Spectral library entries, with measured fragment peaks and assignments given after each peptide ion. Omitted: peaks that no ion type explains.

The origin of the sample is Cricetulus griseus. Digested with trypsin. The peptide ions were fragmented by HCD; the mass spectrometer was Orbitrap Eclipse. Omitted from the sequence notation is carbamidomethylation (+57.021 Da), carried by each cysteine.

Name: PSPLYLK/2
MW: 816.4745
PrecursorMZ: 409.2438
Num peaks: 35
86.096 12 immonium L/I
129.102 16 y1-H2O
130.086 15 y1-NH3
136.075 6 immonium Y
147.112 27 y1
157.097 90 a2
167.081 3 b2-H2O
183.149 9 int. PL-CO
185.092 58 b2
211.144 18 int. PL
242.186 2 y2-H2O
249.159 3 int. LY-CO
260.196 12 y2
264.134 2 b3-H2O
277.154 4 int. LY
280.166 2 int. SPL-H2O
282.145 1 b3
298.175 6 int. SPL
317.202 32 y5++
360.719 2 y6++
367.234 2 a4
374.207 36 int. PLY
395.228 7 b4
423.259 23 y3
461.239 8 int. SPLY
487.291 11 int. PLYL
530.296 4 a5
536.343 11 y4
540.280 2 b5-H2O
558.291 8 b5
633.395 100 y5
643.378 2 a6
671.375 1 b6
702.418 4 y6-H2O
720.427 51 y6
Reliability: 99%

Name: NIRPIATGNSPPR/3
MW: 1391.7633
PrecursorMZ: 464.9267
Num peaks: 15
175.118 81 y1
200.139 46 a2
228.134 29 b2
272.171 31 y2
369.225 85 y3
448.239 30 y9-NH3++
504.264 100 b10-NH3++
570.300 38 y5
583.327 28 y11++
594.379 37 b5
610.294 37 y6-NH3
627.321 70 y6
637.417 28 a6
665.409 76 b6
823.479 30 b8
Reliability: 99%

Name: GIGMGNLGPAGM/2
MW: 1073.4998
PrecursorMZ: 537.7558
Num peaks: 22
127.087 11 int. GP-CO
141.102 9 int. PA-CO
143.117 83 a2
150.058 100 y1
155.081 18 int. GP
169.097 23 int. PA
171.113 28 b2
207.079 86 y2
226.119 30 int. GPA
228.133 38 b3
278.116 9 y3
375.168 41 y4
432.186 46 y5
513.212 23 b6-NH3
530.236 12 b6
545.276 14 y6
626.296 18 b7-NH3
682.333 10 b8-H2O
683.316 19 b8-NH3
700.339 16 b8
851.404 13 b10-NH3
908.436 13 b11-NH3
Reliability: 99%

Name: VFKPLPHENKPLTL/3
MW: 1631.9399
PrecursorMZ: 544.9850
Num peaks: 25
183.149 34 int. PL-CO
211.144 22 int. PL
215.139 44 y2-H2O
219.149 82 a2
233.148 27 y2
235.118 12 int. PH
247.144 19 b2
276.171 33 int. FK
339.241 13 int. KPL
443.287 20 y4
462.940 12 y12+++
476.265 18 y8++
511.965 13 y13+++
515.789 13 y9-H2O++
524.791 100 y9++
581.335 10 y10++
620.858 12 y11-H2O++
629.860 81 y11++
685.418 15 y6
693.908 61 y12++
767.444 17 y13++
814.467 18 y7
951.519 10 y8
1048.571 35 y9
1258.714 9 y11
Reliability: 99%